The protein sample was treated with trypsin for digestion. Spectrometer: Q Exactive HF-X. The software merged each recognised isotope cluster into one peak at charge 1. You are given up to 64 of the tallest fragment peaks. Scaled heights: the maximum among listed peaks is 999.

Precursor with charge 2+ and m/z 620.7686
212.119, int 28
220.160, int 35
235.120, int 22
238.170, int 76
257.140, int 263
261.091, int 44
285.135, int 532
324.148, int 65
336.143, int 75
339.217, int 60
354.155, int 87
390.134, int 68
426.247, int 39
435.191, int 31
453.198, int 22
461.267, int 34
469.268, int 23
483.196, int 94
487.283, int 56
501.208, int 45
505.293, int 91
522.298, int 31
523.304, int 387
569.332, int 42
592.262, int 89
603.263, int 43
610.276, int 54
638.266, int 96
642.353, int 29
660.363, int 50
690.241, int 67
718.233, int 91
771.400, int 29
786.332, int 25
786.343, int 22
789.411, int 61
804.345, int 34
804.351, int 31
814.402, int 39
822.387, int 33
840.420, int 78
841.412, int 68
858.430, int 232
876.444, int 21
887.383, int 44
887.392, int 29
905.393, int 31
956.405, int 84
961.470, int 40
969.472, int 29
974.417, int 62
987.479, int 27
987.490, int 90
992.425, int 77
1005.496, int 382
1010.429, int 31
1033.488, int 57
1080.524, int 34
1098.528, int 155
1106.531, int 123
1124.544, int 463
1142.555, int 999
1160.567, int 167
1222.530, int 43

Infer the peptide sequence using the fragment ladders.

The uncharged mass of the precursor at m/z 620.7686 (2+) is 1239.523 Da.

Here is the y series, read from the C-terminus and starting from water plus a proton (19.018):
y? 238.170: +219.152 = a stretch of undetermined residues
y? 339.217: +101.047 = T
y? 426.247: +87.030 = S
y? 523.304: +97.057 = P
y? 660.363: +137.059 = H
y? 789.411: +129.048 = E
y? 956.405: +166.994 = S(+79.97)
Spacing between the final y ion and MH+: 284.12 = a gap (could be F + H, in either order)

We read the b series from the N-terminus, starting from a proton (1.007):
b2 285.135: +284.128 = a gap (could be F + H, in either order)
b? 718.233: +433.098 = a stretch of undetermined residues

Result: (284.128 Da)S[+79.9663]EHPST(219.152 Da), incomplete where a mass is shown.

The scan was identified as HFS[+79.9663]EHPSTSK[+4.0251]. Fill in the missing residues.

HF weighs 284.127, for the gap of 284.128.
SK[+4.0251] weighs 219.152, for the gap of 219.152.
Total: 1239.522 Da calculated, 1239.523 Da from the precursor.

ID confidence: very strong
Marked peaks: {"220.160": "y2-H2O", "235.120": "internal-HP", "238.170": "y2", "257.140": "a2", "285.135": "b2", "339.217": "y3", "354.155": "b3-H3PO4", "426.247": "y4", "453.198": "b8-H3PO4 2+", "483.196": "b4-H3PO4", "505.293": "y5-H2O", "523.304": "y5", "642.353": "y6-H2O", "660.363": "y6", "690.241": "a5", "718.233": "b5", "771.400": "y7-H2O", "789.411": "y7", "804.345": "b7-H3PO4", "858.430": "y8-H3PO4", "905.393": "b8-H3PO4", "956.405": "y8", "992.425": "b9-H3PO4", "1005.496": "y9-H3PO4"}